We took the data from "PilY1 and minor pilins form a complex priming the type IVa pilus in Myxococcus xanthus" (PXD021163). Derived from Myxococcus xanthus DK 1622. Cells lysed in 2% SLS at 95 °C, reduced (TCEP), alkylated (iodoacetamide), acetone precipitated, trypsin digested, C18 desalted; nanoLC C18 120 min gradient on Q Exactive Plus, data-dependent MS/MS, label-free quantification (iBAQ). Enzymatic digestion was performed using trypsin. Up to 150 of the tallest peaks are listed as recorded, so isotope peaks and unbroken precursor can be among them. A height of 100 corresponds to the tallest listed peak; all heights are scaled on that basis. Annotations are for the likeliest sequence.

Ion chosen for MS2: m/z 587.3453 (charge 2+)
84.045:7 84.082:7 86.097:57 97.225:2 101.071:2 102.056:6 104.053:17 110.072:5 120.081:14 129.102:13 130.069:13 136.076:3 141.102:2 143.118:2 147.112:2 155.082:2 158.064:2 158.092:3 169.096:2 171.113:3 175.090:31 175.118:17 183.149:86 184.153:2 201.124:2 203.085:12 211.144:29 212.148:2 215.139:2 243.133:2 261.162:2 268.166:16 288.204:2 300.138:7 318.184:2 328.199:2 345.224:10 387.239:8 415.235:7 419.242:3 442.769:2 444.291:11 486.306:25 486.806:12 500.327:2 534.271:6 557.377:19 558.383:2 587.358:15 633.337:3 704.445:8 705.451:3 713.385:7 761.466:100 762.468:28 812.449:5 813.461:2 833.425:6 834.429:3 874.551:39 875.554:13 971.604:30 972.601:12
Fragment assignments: {"175.118": "y1 +R", "288.204": "y2 +L", "345.224": "y3 +G", "444.291": "y4 +V", "557.377": "y5 +L", "704.445": "y6 +F", "761.466": "y7 +G", "874.551": "y8 +L", "971.604": "y9 +P", "486.306": "y9(2+)", "203.085": "b2 +MA", "300.138": "b3 +P", "158.092": "y1-NH3", "328.199": "y3-NH3", "175.090": "a2", "141.102": "int. AP-CO", "143.118": "int. LG-CO", "169.096": "int. AP", "171.113": "int. LG", "183.149": "int. PL-CO", "211.144": "int. PL", "261.162": "int. FL", "268.166": "int. PLG", "318.184": "int. LGF", "415.235": "int. PLGF", "86.097": "immonium L/I", "104.053": "immonium M", "120.081": "immonium F", "184.153": "int. PL-CO iso1", "212.148": "int. PL iso1", "486.806": "y9(2+) iso1", "558.383": "y5 iso1", "705.451": "y6 iso1", "762.468": "y7 iso1", "875.554": "y8 iso1", "972.601": "y9 iso1"}
Possible peptides:
- MAPLGFLVGLR - almost certain, 99%
PTMs: none | Protein match: Acetylornithine aminotransferase (argD, P59318) | Species: Myxococcus xanthus | Measured neutral mass: 1172.676 Da | Order not fixed by the main ion series: M1-A2